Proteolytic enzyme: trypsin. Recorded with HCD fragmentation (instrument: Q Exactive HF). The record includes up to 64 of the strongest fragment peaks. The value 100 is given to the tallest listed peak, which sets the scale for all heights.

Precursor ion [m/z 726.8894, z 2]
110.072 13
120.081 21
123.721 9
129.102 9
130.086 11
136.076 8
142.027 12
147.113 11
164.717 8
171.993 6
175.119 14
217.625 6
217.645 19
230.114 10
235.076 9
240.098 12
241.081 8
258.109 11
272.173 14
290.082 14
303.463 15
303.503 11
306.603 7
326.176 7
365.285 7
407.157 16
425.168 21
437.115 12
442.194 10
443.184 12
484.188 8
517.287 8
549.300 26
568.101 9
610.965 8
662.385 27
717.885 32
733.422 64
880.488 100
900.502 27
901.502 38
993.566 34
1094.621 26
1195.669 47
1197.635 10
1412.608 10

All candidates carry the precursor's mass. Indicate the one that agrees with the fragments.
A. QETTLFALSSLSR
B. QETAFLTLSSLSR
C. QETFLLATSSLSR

QETTLFALSSLSR, candidate A.

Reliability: confident, 99%
Peak labels:
175.119  y1
549.300  y5
662.385  y6
733.422  y7
880.488  y8
993.566  y9
1094.621  y10
1195.669  y11
258.109  b2
240.098  b2-18
241.081  b2-17
442.194  b4-18
230.114  a2
717.885  prec-18^2
120.081  imm. F